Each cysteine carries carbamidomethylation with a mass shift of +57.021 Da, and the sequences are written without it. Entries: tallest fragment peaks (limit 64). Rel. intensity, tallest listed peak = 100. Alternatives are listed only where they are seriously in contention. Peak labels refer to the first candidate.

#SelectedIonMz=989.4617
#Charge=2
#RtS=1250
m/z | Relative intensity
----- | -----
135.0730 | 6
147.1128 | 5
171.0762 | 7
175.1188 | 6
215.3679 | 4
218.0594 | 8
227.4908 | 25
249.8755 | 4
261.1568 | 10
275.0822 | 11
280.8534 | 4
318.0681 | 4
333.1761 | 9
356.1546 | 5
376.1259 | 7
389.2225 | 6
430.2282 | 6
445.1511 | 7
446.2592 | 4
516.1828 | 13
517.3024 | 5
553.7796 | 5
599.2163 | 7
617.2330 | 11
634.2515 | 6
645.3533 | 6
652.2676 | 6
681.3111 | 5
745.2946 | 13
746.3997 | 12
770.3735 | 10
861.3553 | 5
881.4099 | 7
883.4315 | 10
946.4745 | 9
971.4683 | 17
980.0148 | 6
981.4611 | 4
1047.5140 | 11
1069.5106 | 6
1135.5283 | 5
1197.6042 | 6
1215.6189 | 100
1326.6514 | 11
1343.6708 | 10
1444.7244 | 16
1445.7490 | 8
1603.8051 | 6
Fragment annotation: 147.1128 = y1, 333.1761 = y3, 446.2592 = y4, 517.3024 = y5, 645.3533 = y6, 746.3997 = y7, 946.4745 = y9, 1047.5140 = y10, 1215.6189 = y12, 1343.6708 = y13, 1444.7244 = y14, 218.0594 = b2, 275.0822 = b3, 376.1259 = b4, 1197.6042 = y12-18, 1326.6514 = y13-17, 445.1511 = b5-18, 516.1828 = b6-18, 617.2330 = b7-18, 745.2946 = b8-18
Peptide: CGGTSATQPATAETQAIADK, 99%
PTMs: only the fixed ones
Formula: C79H132N24O33S
Monoisotopic mass: 1976.9109 Da
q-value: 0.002
Peptide ends: one end was not made by the enzyme
Residues whose order the peaks leave open: C1-G2, S5-A6, P9-A10, A12-E13, A18-D19

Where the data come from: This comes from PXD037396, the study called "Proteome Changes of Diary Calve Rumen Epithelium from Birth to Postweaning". The sample material stems from Bos taurus. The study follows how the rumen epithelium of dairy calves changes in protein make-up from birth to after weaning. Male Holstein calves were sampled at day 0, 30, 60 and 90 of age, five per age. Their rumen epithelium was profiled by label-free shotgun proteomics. Recorded for this sample: strain: Holstein; material: rumen epithelium. The enzyme used for digestion was trypsin. Spectra were recorded on Q Exactive HF using HCD fragmentation.